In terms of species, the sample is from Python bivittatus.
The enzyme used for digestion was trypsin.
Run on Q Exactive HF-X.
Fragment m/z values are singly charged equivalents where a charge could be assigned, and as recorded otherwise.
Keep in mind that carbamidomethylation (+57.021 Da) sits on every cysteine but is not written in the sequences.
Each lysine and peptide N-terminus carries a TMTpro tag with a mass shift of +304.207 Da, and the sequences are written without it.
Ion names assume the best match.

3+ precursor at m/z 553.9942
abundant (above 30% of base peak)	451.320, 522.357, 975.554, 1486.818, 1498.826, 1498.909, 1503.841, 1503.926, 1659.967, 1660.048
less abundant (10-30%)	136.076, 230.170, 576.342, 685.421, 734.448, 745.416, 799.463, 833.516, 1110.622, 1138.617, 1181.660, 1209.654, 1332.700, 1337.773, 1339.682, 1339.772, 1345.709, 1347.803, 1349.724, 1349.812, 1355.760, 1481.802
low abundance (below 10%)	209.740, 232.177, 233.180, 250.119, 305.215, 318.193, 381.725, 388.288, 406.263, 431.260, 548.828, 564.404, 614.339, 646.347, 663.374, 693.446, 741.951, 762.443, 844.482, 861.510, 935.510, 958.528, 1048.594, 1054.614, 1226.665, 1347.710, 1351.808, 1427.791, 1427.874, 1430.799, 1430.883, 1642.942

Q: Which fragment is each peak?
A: 136.076 imm. Y; 305.215 intact tag; 381.725 b4^2+; 431.260 b5^2+; 451.320 y1; 522.357 y2; 576.342 b2; 646.347 b3-NH3; 663.374 b3; 685.421 y3; 734.448 a4; 745.416 b4-NH3; 762.443 b4; 799.463 y4; 833.516 a5; 844.482 b5-NH3; 861.510 b5; 958.528 b6-NH3; 975.554 b6; 1110.622 a7; 1138.617 b7; 1181.660 a8; 1209.654 b8; 1659.967 parent

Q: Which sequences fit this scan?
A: RDSVVNYAK
Match confidence: 99%